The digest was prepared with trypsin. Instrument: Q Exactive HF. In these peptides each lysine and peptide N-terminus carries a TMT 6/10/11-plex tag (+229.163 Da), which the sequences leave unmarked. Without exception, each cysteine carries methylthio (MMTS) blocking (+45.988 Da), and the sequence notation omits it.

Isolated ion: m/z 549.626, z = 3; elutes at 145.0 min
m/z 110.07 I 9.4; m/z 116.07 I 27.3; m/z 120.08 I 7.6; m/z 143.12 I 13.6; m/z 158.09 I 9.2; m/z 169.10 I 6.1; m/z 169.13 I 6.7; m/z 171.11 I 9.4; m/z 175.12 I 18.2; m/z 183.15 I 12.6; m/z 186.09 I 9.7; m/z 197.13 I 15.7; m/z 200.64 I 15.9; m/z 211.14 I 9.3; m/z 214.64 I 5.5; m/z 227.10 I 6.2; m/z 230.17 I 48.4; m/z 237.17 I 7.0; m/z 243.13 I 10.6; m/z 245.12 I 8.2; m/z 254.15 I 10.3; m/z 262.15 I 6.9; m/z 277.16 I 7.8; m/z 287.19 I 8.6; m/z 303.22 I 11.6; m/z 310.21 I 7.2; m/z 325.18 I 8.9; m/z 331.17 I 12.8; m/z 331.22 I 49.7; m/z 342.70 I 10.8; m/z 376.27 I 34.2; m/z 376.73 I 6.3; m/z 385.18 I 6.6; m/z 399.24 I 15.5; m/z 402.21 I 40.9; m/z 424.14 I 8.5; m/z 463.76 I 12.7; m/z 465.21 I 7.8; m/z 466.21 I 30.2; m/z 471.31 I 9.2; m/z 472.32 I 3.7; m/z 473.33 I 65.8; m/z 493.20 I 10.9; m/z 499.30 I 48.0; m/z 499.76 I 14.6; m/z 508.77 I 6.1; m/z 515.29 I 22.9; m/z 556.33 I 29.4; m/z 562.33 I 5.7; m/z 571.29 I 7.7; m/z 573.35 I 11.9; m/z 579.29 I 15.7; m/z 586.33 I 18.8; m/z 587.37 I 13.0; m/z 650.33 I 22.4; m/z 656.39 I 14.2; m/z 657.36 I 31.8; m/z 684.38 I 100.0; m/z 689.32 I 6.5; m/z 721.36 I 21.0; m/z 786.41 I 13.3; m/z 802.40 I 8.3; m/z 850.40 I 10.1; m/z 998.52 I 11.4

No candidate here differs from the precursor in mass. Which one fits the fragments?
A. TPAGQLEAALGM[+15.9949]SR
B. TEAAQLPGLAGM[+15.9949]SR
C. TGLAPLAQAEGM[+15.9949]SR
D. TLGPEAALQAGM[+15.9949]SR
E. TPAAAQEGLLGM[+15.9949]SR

Choose A, TPAGQLEAALGM[+15.9949]SR. Matching b and y ions: 11 for A, 5 for B, 4 for C, 4 for D and 6 for E.

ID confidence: 99%
Identified fragments: y1 at 175.12, y2 at 262.15, y4 at 466.21, y5 at 579.29, y6 at 650.33, y7 at 721.36, y8 at 850.40, b1 at 331.22, b3 at 499.30, b4 at 556.33, b5 at 684.38, y1-NH3 at 158.09, y2-NH3 at 245.12, y4-CH4SO at 402.21, y5-CH4SO at 515.29, y6-CH4SO at 586.33, y7-CH4SO at 657.36, y8-CH4SO at 786.41, a1 at 303.22, a3 at 471.31, a5 at 656.39, intact tag at 230.17